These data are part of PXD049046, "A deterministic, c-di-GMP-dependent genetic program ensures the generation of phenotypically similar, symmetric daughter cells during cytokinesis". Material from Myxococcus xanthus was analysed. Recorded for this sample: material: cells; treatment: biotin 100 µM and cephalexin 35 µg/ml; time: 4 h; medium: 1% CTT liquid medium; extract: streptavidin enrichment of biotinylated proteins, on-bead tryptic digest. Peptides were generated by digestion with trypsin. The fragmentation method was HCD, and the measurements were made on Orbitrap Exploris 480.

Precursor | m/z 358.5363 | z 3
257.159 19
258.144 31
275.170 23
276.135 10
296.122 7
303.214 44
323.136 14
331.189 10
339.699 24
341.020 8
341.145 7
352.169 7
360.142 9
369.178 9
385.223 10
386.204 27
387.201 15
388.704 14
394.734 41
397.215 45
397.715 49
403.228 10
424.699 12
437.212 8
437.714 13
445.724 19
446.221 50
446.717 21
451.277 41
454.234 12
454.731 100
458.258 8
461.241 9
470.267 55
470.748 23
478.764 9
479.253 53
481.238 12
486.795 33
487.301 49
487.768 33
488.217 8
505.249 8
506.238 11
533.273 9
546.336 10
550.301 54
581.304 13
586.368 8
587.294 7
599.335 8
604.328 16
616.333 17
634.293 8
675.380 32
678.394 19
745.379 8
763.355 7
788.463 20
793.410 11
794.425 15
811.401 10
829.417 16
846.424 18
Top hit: VKTEEQLAR
Assignment confidence: 99%
Other candidates: none close
Modified residues: none | Molecular formula: C45H80N14O16 | Bonds covered: 5 of 8 | Neutral mass: 1072.587 Da
Assignments: 487.301 -> y4, 616.333 -> y5 +E, 745.379 -> y6 +E, 846.424 -> y7 +T, 487.768 -> y8^2+ +K, 458.258 -> b4, 587.294 -> b5 +E, 470.267 -> y4-NH3, 829.417 -> y7-NH3, 478.764 -> y8-H2O^2+, 479.253 -> y8-NH3^2+, 811.401 -> b7-NH3